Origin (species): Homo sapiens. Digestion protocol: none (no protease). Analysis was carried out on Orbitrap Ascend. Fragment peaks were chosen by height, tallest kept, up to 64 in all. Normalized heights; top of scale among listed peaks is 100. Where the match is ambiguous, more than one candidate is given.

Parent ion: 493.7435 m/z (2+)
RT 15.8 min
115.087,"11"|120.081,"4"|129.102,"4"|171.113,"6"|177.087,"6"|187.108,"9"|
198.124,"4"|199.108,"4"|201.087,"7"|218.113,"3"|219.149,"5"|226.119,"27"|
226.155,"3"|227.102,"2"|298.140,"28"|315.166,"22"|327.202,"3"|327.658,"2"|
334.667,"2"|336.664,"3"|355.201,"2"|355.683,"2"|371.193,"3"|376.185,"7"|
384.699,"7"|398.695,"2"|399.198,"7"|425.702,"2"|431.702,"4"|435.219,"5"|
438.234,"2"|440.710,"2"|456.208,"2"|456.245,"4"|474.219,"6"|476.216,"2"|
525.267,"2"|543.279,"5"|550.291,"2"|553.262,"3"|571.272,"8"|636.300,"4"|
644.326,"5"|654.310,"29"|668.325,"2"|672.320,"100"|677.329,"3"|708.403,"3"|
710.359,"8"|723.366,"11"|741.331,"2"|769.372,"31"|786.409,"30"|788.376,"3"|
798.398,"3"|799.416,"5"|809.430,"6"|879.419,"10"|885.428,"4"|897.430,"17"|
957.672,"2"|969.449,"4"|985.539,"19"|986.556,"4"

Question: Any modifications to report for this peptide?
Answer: No, none to report.

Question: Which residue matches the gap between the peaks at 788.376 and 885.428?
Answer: The gap amounts to 97.052; the matching residue is proline (P) at residue mass 97.053.

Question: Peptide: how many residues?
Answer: 9 residues.

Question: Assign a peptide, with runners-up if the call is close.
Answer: TPKESEPQA - 0.99

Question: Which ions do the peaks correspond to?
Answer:
ion	m/z
y2	218.113
y3	315.166
y7	788.376
y8	885.428
b2	199.108
b3	327.202
b4	456.245
b5	543.279
b6	672.320
b6++	336.664
b7	769.372
b8	897.430
y2-NH3	201.087
y3-NH3	298.140
b4-H2O	438.234
b5-H2O	525.267
b6-H2O	654.310
b6-H2O++	327.658
b7-H2O++	376.185
b8-H2O	879.419
b8-NH3++	440.710
a2	171.113
a6	644.326
internal-PQ-CO	198.124
internal-PQ	226.119
internal-PK	226.155
internal-EP	227.102
internal-KESE	474.219
internal-PKESE	571.272
internal-PKESEP	668.325

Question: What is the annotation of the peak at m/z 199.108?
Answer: That peak, m/z 199.108, is b2: the first 2 residues (TP), charge 1+.